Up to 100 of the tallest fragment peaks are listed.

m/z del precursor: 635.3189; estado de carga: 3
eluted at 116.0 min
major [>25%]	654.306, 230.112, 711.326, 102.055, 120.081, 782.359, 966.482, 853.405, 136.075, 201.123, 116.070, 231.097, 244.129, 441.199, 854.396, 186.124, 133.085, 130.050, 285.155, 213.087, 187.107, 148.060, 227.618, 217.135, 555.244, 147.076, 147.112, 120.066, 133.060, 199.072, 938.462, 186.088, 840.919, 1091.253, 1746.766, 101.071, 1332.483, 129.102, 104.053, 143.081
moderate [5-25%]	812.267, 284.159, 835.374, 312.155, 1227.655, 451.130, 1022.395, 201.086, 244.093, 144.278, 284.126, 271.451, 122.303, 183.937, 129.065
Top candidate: [-17.0265]-QSIENVGQVLAAGGSSFEK - 99%
Modifications: cyclisation to pyroglutamate on the N-terminus; Formula: C82H130N22O30; Monoisotopic mass: 1902.9323 Da; Precursor mass error: +1.3 ppm; Explained intensity: 41%; From protein: RidA family protein (GXM18_07245, A0ABX6J5C4); Species: Blautia producta
Peak annotations: 147.112 y1 +K; 782.359 y8; 853.405 y9 +A; 966.482 y10 +L; 199.072 b2 +[-17.0265]-QS; 312.155 b3 +I; 441.199 b4 +E; 555.244 b5 +N; 654.306 b6 +V; 711.326 b7 +G; 938.462 b9 +QV; 129.102 y1-H2O; 284.159 a3; 186.088 int(AGG); 285.155 int(VGQ); 101.071 Imm-Q; 102.055 Imm-E; 120.081 Imm-F

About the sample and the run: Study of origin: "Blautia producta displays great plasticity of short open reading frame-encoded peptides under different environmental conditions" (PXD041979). Taxonomy: Blautia producta ATCC 27340 = DSM 2950. The sample: strain: DSM 2950; genome: CP039126; material: cells; time: exponential phase; medium: YCFA; extract: low-molecular-weight fraction, basic depletion (ACN/TEAB). The peptides result from digestion with trypsin. Acquired with HCD fragmentation.